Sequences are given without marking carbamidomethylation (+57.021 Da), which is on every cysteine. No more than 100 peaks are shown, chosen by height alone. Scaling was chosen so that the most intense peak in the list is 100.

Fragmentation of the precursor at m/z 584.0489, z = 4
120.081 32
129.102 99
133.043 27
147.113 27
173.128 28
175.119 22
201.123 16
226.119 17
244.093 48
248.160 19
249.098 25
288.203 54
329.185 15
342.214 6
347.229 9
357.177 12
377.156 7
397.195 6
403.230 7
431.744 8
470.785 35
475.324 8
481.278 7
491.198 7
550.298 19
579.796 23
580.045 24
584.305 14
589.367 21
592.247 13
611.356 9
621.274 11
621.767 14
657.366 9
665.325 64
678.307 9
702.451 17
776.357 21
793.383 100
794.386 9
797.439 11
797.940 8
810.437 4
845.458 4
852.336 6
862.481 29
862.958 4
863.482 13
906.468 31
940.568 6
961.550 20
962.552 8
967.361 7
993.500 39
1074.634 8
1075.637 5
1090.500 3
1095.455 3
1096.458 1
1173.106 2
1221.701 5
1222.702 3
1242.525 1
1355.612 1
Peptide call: QHQNTMEDKFIVCLNKVTK
Match probability: 0.99
Modified residues: only the fixed ones | Calculated monoisotopic mass: 2332.1668 Da | Precursor mass error: -0.1 ppm | Residues whose order the peaks leave open: Q1-T5, E7-K9
What each peak is:
120.081 Imm-F
129.102 y1-H2O
133.043 Imm-C(cam)
147.113 y1
248.160 y2
249.098 b2-NH3
342.214 NKV internal
347.229 y3
377.156 b3-NH3
431.744 y7^2
475.324 y4
481.278 y8^2
491.198 b4-NH3
579.796 precursor-NH3^4
580.045 precursor-NH3^4+i
589.367 y5
592.247 b5-NH3
611.356 y10^2
621.274 b10-H2O^2
621.767 b10-NH3^2
678.307 b11-NH3^2
702.451 y6
797.439 y13^2
797.940 y13^2+i
845.458 y7-NH3
852.336 b7-NH3
862.481 y7
862.958 y14^2
863.482 y7+i
961.550 y8
962.552 y8+i
967.361 b8-NH3
1074.634 y9
1075.637 y9+i
1095.455 b9-NH3
1096.458 b9-NH3+i
1221.701 y10
1222.702 y10+i
1242.525 b10-NH3
1355.612 b11-NH3

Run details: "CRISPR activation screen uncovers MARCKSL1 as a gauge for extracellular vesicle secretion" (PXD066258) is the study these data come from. Organism of origin: Homo sapiens. The peptides come from proteins digested with trypsin. Precursors were fragmented using HCD.